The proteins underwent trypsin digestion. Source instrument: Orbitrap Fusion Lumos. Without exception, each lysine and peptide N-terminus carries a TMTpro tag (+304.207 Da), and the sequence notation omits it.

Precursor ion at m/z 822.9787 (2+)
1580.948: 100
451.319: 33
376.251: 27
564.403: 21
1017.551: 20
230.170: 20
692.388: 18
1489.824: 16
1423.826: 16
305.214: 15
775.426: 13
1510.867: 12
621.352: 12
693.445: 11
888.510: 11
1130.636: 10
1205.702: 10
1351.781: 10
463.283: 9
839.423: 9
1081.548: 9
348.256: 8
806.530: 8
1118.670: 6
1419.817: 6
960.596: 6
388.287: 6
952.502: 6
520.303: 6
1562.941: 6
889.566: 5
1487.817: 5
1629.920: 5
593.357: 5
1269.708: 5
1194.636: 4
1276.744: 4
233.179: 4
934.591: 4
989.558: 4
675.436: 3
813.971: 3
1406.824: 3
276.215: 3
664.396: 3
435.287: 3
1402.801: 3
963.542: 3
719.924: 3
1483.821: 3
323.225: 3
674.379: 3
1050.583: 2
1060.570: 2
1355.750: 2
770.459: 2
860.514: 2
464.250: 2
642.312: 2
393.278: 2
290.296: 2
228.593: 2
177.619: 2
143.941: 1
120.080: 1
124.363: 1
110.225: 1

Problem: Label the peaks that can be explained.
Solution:
y1 +K: 451.32
y2 +L: 564.40
y3 +E: 693.45
y4 +L: 806.53
y9: 1269.71
b1 +A: 376.25
b2 +S: 463.28
b3 +G: 520.30
b4 +T: 621.35
b5 +A: 692.39
b6 +M(ox): 839.42
b7 +L: 952.50
b8 +E: 1081.55
b9 +L: 1194.64
y3-H2O: 675.44
y5-CH4SO: 889.57
y6-CH4SO: 960.60
y8-CH4SO: 1118.67
y9-CH4SO: 1205.70
b5-H2O: 674.38
b6-CH4SO: 775.43
b7-CH4SO: 888.51
b8-CH4SO: 1017.55
b9-CH4SO: 1130.64
a1: 348.26
a2: 435.29
a4: 593.36
a5: 664.40
precursor-H2O^2+: 813.97
tag ion: 305.21

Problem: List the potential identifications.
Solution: ASGTAM(ox)LELK, probability 99%

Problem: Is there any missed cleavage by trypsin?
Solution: No missed cleavages.

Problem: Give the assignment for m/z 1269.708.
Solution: Ion: y9. m/z: 1269.708. Corresponds to the last 9 residues (SGTAMLELK), charge 1+.

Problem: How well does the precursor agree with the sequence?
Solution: Theoretical m/z 822.9779; mass error +0.9 ppm.

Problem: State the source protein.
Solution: Titin (Ttn, A2ASS6), residues 9285 to 9294.